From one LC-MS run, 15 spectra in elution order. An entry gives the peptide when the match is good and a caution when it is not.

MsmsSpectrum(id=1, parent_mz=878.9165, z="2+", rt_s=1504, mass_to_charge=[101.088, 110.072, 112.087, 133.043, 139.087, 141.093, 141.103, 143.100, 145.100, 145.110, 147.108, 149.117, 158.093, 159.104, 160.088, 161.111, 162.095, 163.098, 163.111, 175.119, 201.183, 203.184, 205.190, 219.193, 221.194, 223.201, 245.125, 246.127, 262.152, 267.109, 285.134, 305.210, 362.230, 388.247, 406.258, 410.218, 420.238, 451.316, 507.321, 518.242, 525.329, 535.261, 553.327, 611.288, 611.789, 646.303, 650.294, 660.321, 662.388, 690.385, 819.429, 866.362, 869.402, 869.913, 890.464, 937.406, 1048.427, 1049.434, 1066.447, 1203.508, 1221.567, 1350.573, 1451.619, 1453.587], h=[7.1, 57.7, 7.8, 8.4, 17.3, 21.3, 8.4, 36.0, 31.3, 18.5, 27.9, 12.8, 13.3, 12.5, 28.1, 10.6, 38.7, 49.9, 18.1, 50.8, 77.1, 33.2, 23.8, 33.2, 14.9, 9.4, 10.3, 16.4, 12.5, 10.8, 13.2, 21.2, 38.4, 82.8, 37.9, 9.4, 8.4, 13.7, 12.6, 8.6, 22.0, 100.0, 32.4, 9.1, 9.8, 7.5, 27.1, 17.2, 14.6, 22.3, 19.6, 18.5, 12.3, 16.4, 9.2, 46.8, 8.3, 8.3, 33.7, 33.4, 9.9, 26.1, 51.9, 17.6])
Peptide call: [+304.2054]-TFHEASEDC[+57.0215]ISR at M+1
ID confidence: 0.99
Peak labels:
- 535.26: y4
- 110.07: imm(H)
- 175.12: y1
- 937.41: y8
- 406.26: b1
- 1066.45: y9
- 1203.51: y10
- 553.33: b2
- 650.29: y5
- 1350.57: y11
- 690.39: b3
- 525.33: a2
- 305.21: cleaved tag
- 819.43: b4
- 866.36: y7
- 869.91: prec-NH3^2
- 662.39: a3
- 158.09: y1-NH3
- 285.13: int. FH
- 262.15: y2
- 869.40: prec-H2O^2
- 267.11: int. HE
- 245.13: y2-NH3
- 1221.57: b8
- 611.79: b8^2 isotope
- 890.46: b5
- 611.29: b8^2
- 518.24: y4-NH3
- 133.04: imm(C(cam))
- 1048.43: y9-H2O
- 1049.43: y9-NH3
- 112.09: imm(R-NH3)

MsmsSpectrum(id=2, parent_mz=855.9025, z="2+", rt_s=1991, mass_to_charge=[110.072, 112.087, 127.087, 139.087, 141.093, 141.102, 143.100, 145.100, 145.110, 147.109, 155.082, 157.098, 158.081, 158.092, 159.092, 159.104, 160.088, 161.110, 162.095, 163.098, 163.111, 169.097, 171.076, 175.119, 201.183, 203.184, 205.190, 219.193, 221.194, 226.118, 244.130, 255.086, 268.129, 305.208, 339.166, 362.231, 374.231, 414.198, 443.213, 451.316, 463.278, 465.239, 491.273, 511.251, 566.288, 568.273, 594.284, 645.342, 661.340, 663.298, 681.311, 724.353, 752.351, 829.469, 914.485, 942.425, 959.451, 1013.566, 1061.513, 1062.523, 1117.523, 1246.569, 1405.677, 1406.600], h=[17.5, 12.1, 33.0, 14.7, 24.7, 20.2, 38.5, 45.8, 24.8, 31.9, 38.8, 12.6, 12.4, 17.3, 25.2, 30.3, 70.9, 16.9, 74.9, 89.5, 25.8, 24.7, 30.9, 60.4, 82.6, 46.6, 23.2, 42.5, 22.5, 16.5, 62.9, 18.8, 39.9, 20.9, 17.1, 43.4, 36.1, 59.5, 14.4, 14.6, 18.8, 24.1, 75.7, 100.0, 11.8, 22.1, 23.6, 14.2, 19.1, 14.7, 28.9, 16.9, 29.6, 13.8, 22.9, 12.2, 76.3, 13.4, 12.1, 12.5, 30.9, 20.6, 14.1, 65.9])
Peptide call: [+304.2054]-C[+57.0215]ESAPGC[+57.0215]GVWQR
ID confidence: 0.99
Peak labels:
- 959.45: y8
- 175.12: y1
- 1117.52: y10
- 752.35: b4
- 681.31: b3
- 159.09: imm(W)
- 465.24: b1
- 594.28: b2
- 1246.57: y11
- 158.09: y1-NH3
- 724.35: a4
- 663.30: b3-H2O
- 645.34: y5
- 942.43: y8-NH3
- 112.09: imm(R-NH3)
- 566.29: a2

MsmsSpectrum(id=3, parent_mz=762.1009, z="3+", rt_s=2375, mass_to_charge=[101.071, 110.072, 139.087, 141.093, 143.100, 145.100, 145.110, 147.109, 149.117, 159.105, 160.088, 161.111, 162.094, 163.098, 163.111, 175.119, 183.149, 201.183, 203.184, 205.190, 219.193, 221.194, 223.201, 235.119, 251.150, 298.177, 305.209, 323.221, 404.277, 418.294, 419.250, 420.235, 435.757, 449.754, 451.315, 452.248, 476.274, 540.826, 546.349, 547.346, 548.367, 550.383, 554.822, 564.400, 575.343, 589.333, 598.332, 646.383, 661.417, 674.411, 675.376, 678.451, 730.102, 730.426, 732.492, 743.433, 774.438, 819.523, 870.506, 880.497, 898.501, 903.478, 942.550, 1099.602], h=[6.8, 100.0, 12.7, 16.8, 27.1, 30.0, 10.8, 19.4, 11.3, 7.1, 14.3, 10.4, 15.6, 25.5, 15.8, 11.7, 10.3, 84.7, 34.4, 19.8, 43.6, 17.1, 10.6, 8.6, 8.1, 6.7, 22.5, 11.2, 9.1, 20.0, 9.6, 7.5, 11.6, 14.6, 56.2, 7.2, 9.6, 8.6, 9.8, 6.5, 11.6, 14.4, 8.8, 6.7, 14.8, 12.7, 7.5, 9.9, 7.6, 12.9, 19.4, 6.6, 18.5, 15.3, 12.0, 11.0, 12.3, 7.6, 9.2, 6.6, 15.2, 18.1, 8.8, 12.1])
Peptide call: [+304.2054]-NGVAQEPVHLDSPAIK[+304.2054] at M+1
ID confidence: 0.99
Peak labels:
- 110.07: imm(H)
- 451.32: y1
- 305.21: cleaved tag
- 675.38: b10^2
- 903.48: b6
- 575.34: b3
- 774.44: b5
- 1099.60: b8
- 732.49: y4
- 646.38: b4
- 419.25: b1
- 476.27: b2
- 819.52: y5
- 101.07: imm(Q)
- 564.40: y2
- 547.35: a3

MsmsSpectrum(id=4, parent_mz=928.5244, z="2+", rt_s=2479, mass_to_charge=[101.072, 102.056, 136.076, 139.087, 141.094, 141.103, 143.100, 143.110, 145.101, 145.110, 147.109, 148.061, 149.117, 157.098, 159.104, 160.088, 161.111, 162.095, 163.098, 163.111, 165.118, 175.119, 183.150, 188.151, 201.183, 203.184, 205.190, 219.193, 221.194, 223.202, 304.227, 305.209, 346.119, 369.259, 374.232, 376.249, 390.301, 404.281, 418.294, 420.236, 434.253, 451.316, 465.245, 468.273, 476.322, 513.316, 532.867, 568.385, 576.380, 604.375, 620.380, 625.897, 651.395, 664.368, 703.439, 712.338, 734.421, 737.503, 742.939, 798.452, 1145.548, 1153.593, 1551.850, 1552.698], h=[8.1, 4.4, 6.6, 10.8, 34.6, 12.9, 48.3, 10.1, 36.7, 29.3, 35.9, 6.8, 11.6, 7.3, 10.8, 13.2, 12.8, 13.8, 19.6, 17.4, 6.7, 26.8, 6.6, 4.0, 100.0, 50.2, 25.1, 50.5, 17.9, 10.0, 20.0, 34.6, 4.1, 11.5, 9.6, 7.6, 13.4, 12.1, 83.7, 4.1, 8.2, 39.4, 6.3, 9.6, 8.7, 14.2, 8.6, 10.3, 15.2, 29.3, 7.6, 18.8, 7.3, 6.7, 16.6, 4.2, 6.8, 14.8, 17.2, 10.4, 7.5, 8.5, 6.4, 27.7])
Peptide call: [+304.2054]-LWVGTGASEAEK[+304.2054]
ID confidence: 0.50
Next best: other, probability 0.50
Peak labels:
- 418.29: b1
- 451.32: y1
- 305.21: cleaved tag
- 604.38: b2
- 703.44: b3
- 576.38: a2
- 390.30: a1
- 1153.59: y9
- 651.40: y3
- 102.06: imm(E)

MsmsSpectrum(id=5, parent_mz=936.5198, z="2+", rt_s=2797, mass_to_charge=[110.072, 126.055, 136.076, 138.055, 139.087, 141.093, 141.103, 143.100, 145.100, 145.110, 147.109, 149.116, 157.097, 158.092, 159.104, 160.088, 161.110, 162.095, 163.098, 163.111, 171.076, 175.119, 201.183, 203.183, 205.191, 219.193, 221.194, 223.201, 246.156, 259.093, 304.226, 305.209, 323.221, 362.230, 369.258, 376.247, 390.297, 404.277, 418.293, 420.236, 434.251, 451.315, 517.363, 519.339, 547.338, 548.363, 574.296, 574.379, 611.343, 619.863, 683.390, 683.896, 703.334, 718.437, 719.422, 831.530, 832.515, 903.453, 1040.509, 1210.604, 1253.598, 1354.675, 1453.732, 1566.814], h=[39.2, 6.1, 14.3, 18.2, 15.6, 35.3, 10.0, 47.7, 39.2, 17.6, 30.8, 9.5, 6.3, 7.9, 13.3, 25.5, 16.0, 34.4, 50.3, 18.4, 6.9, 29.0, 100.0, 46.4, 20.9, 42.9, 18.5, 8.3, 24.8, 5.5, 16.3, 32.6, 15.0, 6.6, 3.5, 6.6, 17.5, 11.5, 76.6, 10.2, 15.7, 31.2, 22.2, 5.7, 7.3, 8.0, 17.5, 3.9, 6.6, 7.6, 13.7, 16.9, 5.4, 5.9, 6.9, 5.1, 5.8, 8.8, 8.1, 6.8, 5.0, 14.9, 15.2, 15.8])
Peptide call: [+304.2054]-LVGSGLHTVEAAGEAR at M+1
ID confidence: 0.99
Peak labels:
- 418.29: b1
- 110.07: imm(H)
- 175.12: y1
- 246.16: y2
- 517.36: b2
- 574.30: y6
- 390.30: a1
- 1453.73: y15
- 1354.68: y14
- 903.45: y9
- 1040.51: y10
- 158.09: y1-NH3
- 1210.60: y12
- 718.44: b5
- 703.33: y7
- 831.53: b6
- 574.38: b3

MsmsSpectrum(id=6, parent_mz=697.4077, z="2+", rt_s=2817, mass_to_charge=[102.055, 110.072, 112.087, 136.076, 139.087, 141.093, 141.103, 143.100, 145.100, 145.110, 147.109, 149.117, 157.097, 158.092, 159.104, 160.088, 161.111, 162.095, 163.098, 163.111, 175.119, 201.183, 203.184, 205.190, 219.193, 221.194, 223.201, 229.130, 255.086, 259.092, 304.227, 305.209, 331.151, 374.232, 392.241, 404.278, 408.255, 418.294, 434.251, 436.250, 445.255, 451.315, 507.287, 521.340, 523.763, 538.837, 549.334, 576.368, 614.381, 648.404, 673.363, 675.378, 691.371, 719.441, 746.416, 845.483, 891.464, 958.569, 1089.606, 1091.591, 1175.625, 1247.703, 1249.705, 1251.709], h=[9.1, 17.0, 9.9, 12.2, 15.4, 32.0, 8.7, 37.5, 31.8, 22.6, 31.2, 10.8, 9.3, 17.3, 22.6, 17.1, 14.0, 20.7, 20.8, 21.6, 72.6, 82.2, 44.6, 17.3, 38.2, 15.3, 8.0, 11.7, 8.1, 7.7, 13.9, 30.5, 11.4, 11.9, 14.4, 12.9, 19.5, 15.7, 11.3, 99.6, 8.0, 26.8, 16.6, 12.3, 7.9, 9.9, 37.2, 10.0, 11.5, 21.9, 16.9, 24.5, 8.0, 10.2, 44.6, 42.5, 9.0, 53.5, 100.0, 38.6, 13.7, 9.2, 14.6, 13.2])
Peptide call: [+304.2054]-MLVAGATSIAR
ID confidence: 0.99
Peak labels:
- 436.25: b1
- 175.12: y1
- 958.57: y10
- 746.42: y8
- 845.48: y9
- 549.33: b2
- 675.38: y7
- 648.40: b3
- 408.26: a1
- 158.09: y1-NH3
- 521.34: a2
- 229.13: y2-NH3
- 719.44: b4
- 112.09: imm(R-NH3)

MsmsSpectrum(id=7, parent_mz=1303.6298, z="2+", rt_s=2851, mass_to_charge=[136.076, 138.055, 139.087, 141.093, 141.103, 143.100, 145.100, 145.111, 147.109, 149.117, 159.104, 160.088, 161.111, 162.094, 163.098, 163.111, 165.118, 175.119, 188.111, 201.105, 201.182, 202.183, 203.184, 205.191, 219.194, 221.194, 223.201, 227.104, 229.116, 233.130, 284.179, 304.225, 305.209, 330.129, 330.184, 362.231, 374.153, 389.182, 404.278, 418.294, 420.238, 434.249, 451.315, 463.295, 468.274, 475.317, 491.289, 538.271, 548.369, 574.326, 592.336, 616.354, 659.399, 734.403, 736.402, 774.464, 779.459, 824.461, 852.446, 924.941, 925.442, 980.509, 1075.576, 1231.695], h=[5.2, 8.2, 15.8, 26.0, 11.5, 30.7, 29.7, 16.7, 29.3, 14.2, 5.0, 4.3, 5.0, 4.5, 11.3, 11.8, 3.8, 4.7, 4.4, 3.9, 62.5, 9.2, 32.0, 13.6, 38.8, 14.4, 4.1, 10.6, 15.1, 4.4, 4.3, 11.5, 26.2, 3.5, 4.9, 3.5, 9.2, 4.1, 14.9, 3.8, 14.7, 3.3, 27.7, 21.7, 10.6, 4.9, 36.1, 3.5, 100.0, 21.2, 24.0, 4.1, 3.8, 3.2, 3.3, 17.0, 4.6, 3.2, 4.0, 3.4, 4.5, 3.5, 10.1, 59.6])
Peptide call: [+304.2054]-WTPYQGC[+57.0215]EALC[+57.0215]C[+57.0215]PEPK[+304.2054] at M+2
ID confidence: 0.90
Peak labels:
- 548.37: y2
- 491.29: b1
- 451.32: y1
- 305.21: cleaved tag
- 592.34: b2
- 463.30: a1
- 574.33: b2-H2O
- 774.46: y4
- 136.08: imm(Y)
- 389.18: int. PYQ
- 852.45: b4
- 659.40: y3-H2O
- 980.51: b5
- 824.46: a4

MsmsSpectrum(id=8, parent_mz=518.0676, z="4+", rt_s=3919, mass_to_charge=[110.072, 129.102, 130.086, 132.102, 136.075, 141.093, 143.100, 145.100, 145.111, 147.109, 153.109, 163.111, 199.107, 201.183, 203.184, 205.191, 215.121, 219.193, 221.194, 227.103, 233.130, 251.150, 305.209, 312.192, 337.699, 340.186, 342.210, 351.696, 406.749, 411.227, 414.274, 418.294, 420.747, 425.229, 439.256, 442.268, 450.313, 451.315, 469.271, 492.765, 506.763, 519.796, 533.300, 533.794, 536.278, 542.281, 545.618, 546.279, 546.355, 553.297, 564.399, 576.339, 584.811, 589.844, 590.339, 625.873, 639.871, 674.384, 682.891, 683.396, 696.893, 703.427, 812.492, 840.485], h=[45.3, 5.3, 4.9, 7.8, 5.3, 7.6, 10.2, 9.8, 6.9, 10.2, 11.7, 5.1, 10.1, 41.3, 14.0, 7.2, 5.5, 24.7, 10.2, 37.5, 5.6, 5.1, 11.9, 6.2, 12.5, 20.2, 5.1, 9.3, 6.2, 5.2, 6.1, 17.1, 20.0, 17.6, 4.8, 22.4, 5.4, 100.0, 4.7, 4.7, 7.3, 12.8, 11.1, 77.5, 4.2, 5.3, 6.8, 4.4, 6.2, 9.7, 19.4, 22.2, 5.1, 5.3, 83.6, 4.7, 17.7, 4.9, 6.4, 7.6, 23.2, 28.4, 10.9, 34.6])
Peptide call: [+304.2054]-IGDLHPQ[+0.9840]IVNLLK[+304.2054]
ID confidence: 0.60
Next best: [+304.2054]-IGDLHPQIVN[+0.9840]LLK[+304.2054], probability 0.35
The doubt is over which residue is modified.
Peak labels, taking the likeliest candidate:
- 451.32: y1
- 590.34: b3
- 533.79: b7^2
- 110.07: imm(H)
- 227.10: int. PQ[+0.9840]
- 840.49: b5
- 703.43: b4
- 696.89: b10^2
- 340.19: int. PQ[+0.9840]I
- 420.75: b5^2
- 564.40: y2
- 639.87: b9^2
- 418.29: b1
- 305.21: cleaved tag
- 812.49: a5
- 199.11: int. PQ[+0.9840]-CO
- 553.30: int. PQ[+0.9840]IVN
- 251.15: int. LH
- 439.26: int. PQ[+0.9840]IV
- 469.27: b6^2

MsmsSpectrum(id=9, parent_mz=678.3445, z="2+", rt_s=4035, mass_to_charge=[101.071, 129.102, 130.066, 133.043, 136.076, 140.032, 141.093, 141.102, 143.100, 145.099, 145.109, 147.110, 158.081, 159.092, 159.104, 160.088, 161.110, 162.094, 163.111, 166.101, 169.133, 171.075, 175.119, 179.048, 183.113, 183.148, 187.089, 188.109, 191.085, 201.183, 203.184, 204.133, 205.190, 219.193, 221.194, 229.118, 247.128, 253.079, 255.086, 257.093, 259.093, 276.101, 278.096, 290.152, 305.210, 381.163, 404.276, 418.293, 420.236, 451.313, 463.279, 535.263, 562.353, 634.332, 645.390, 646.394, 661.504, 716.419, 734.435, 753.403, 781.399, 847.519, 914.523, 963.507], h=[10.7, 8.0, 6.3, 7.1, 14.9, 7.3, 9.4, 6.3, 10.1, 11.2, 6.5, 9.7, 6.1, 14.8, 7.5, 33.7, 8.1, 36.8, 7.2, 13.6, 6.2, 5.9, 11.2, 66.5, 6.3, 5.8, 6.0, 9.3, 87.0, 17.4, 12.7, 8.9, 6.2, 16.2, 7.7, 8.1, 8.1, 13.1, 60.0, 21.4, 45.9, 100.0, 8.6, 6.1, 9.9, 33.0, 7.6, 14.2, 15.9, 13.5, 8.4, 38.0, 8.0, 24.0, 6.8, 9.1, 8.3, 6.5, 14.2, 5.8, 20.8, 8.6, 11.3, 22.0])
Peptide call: [+304.2054]-DDVFLSVPC[+57.0215]
ID confidence: 0.99
Peak labels:
- 276.10: y2
- 179.05: y1
- 535.26: b2
- 634.33: b3
- 963.51: b6-H2O
- 781.40: b4
- 420.24: b1
- 305.21: cleaved tag
- 133.04: imm(C(cam))
- 753.40: a4

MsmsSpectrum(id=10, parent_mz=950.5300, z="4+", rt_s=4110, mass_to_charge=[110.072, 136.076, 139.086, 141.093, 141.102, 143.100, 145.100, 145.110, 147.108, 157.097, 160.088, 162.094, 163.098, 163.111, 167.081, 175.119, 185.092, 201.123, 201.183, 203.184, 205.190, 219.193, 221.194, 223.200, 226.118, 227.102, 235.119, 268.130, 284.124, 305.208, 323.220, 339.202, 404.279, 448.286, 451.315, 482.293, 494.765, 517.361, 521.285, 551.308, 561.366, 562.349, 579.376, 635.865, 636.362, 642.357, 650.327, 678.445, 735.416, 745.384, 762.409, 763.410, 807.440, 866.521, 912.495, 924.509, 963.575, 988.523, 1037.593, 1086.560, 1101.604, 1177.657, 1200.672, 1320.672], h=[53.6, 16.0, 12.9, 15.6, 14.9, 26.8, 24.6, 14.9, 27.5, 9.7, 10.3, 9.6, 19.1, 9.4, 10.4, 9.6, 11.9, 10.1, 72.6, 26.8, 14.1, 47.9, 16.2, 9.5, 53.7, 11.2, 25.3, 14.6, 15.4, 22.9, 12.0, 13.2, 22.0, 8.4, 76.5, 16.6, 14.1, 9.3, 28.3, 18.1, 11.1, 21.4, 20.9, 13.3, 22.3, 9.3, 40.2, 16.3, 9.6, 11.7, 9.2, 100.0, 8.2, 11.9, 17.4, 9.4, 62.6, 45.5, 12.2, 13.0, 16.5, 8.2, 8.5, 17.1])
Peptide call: [+304.2054]-TDELPQLVTLPHPNLHGPEILDVPSTVQK[+304.2054] at M+3
ID confidence: 0.65
Next best: [+304.2054]-TDELPQLVTLPHPN[+0.9840]LHGPEILDVPSTVQK[+304.2054] at M+2, probability 0.35
Deamidation and a 13C precursor both add about 1 Da.
Peak labels, taking the likeliest candidate:
- 763.41: b4
- 451.32: y1
- 963.58: y6
- 226.12: int. PQ
- 110.07: imm(H)
- 988.52: b6
- 650.33: b3
- 521.29: b2
- 235.12: int. PH
- 562.35: y2-NH3
- 579.38: y2
- 482.29: y6^2
- 1101.60: b7
- 678.45: y3
- 284.12: int. GPE
- 339.20: int. LPQ
- 866.52: y5
- 185.09: int. PS
- 227.10: int. PE
- 561.37: y2-H2O
- 167.08: int. PS-H2O
- 201.12: int. VT
- 157.10: int. PS-CO
- 735.42: a4
- 762.41: y18^3
- 1200.67: b8
- 1177.66: y8

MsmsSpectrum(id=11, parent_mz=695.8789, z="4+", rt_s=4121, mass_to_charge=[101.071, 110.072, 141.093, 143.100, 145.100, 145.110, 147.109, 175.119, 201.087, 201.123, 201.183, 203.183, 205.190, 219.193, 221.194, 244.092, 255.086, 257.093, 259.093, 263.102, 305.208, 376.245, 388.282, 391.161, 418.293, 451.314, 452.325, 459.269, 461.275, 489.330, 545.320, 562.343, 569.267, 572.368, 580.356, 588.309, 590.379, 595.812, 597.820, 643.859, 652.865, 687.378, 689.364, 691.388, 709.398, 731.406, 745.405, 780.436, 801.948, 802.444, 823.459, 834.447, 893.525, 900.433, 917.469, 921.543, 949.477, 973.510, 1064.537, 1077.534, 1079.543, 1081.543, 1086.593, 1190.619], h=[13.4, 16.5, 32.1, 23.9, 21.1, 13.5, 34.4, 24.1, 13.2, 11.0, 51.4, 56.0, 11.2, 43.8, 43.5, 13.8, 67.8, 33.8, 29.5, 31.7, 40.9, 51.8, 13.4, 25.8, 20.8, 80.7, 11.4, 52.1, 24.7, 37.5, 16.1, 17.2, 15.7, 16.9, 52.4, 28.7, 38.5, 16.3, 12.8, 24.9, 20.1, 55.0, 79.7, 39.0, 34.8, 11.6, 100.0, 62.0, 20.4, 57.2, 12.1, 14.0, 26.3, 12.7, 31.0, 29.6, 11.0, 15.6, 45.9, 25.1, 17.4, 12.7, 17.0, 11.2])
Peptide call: [+304.2054]-AITPPHPASQANIIFDITEGNLR at M+1
ID confidence: 0.99
Peak labels:
- 745.41: b12^2
- 689.36: y6
- 802.44: y7
- 459.27: y4
- 376.25: b1
- 1064.54: y9
- 590.38: b3
- 489.33: b2
- 917.47: y8
- 921.54: b6
- 588.31: y5
- 643.86: b10-H2O^2
- 461.28: b6^2
- 175.12: y1
- 801.95: b13^2
- 652.87: b10^2
- 572.37: b3-H2O
- 110.07: imm(H)
- 545.32: b8^2
- 569.27: int. PASQAN
- 101.07: imm(Q)
- 900.43: y8-NH3

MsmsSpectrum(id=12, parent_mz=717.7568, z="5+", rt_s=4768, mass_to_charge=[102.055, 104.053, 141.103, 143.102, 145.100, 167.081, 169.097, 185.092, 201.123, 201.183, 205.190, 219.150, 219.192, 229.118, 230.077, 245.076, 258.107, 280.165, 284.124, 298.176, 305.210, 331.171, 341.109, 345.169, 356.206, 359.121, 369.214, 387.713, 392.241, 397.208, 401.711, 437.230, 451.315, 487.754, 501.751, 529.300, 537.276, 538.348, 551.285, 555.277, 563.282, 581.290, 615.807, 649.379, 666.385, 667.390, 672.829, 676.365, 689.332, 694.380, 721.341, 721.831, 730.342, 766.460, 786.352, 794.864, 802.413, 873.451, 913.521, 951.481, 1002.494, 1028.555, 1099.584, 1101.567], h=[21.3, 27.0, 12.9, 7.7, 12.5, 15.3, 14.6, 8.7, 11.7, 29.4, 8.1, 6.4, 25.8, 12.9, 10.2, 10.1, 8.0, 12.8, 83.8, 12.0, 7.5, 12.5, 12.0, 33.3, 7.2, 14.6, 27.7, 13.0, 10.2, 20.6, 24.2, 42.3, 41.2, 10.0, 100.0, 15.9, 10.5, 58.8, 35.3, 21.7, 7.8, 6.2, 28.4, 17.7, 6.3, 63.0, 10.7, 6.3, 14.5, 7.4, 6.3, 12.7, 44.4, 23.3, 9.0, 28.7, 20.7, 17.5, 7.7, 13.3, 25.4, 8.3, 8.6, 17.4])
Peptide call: [+304.2054]-SHC[+57.0215]IAEVENDEMPADLPSLAADFVESK[+304.2054] at M+2
ID confidence: 0.99
Peak labels:
- 501.75: b6^2
- 284.12: int. PAD
- 667.39: y3
- 538.35: y2
- 730.34: b10^2
- 437.23: b5^2
- 451.32: y1
- 551.29: b7^2
- 345.17: b3^2
- 794.86: b11^2
- 615.81: b8^2
- 369.21: int. PSLA
- 104.05: imm(M)
- 1002.49: b6
- 401.71: b4^2
- 766.46: y4
- 555.28: int. PSLAAD
- 102.06: imm(E)
- 802.41: b4
- 397.21: int. PADL
- 649.38: y3-H2O
- 873.45: b5
- 1101.57: b7
- 529.30: b2
- 167.08: int. PS-H2O
- 169.10: int. PA
- 359.12: int. END
- 689.33: b3
- 141.10: int. PA-CO
- 229.12: int. EV
- 280.17: int. LPS-H2O
- 721.83: b10-NH3^2
- 298.18: int. LPS
- 341.11: int. END-H2O
- 201.12: int. SL
- 672.83: b9^2
- 392.24: b1
- 230.08: int. ND
- 245.08: int. DE
- 786.35: b11-NH3^2
- 185.09: int. PS
- 1099.58: y7
- 1028.56: y6
- 258.11: int. AAD
- 913.52: y5
- 305.21: cleaved tag
- 721.34: b10-H2O^2
- 581.29: int. PADLPS

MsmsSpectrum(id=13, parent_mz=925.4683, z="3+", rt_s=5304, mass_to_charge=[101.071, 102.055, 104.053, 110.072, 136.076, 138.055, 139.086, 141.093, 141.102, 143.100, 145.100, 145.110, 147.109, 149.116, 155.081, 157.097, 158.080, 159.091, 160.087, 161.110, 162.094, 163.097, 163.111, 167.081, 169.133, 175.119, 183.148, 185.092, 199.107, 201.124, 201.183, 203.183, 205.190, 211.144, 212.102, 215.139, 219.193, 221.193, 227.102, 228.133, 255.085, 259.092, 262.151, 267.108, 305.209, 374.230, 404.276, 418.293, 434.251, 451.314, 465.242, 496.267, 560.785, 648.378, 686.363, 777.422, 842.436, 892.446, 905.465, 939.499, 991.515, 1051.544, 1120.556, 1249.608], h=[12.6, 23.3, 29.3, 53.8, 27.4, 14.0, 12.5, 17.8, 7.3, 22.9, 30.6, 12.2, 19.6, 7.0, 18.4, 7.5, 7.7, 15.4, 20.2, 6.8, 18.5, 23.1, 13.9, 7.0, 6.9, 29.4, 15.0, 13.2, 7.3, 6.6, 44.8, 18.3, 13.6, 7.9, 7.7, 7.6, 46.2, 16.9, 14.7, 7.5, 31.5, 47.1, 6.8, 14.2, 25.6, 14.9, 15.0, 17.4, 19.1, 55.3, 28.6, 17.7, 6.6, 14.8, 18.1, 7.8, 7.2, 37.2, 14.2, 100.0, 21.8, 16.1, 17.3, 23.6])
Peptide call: [+304.2054]-ETIEDVEEMLNNLPGVTSVHSR at M+1
ID confidence: 0.90
Peak labels:
- 939.50: y9
- 110.07: imm(H)
- 892.45: b5
- 175.12: y1
- 104.05: imm(M)
- 305.21: cleaved tag
- 1249.61: b8
- 102.06: imm(E)
- 991.52: b6
- 434.25: b1
- 686.36: y6
- 1120.56: b7
- 648.38: b3
- 777.42: b4
- 842.44: y8
- 262.15: y2

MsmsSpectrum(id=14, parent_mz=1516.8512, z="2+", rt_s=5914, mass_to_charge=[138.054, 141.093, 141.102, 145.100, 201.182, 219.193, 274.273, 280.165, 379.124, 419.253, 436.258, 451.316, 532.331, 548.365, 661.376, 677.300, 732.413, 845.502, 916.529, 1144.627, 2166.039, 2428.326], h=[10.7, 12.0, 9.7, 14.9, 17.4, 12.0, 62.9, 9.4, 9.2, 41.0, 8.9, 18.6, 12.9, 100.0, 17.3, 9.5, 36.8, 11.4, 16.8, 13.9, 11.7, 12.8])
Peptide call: [+304.2054]-NLEALALDLMEPEQAVDLTLPK[+304.2054] at M+1
ID confidence: 0.90
Peak labels:
- 548.37: y2
- 419.25: b1
- 732.41: b4
- 451.32: y1
- 661.38: b3
- 916.53: b6
- 1144.63: b8
- 532.33: b2
- 845.50: b5

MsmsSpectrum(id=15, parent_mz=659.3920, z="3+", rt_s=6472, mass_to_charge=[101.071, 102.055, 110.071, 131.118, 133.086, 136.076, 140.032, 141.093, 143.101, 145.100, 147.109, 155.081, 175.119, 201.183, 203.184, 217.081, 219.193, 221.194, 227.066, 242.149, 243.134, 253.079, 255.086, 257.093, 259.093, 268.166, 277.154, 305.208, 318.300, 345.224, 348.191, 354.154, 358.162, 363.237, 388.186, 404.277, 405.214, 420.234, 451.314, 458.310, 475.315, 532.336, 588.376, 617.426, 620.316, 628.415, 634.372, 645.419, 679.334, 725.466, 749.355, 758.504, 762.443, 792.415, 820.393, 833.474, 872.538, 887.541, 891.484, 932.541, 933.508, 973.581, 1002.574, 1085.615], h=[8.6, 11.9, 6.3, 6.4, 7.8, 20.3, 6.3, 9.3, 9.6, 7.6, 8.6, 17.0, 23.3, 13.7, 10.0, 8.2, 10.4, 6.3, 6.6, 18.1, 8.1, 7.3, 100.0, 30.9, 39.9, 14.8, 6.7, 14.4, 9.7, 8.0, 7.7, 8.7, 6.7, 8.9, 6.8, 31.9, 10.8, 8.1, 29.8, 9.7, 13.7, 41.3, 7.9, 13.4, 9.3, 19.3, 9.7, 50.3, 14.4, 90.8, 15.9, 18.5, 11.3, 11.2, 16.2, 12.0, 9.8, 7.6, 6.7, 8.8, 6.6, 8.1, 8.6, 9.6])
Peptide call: [+304.2054]-VAGLLEDTFPGLLGLR at M+1
ID confidence: 0.99
Peak labels:
- 725.47: y7
- 645.42: b4
- 532.34: b3
- 404.28: b1
- 175.12: y1
- 628.42: y6
- 758.50: b5
- 242.15: int. AGL
- 268.17: int. PGL
- 475.32: b2
- 617.43: a4
- 102.06: imm(E)
- 872.54: y8
- 458.31: y4
- 1085.62: b8-H2O
- 363.24: y7^2
- 1002.57: b7
- 973.58: y9
- 345.22: y3
- 887.54: b6
- 358.16: int. LED

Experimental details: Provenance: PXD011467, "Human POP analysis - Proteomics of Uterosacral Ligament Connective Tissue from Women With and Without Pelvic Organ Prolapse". The sample was taken from Homo sapiens. Tissue ground in liquid nitrogen, extracted in SDS/DTT/Tris buffer at 95 °C with sonication, tryptic digestion, iTRAQ labelling, LC-MS/MS on a Q Exactive. Sample details: material: uterosacral ligament connective tissue. Proteins were subjected to digestion with trypsin. Acquisition instrument: Q Exactive.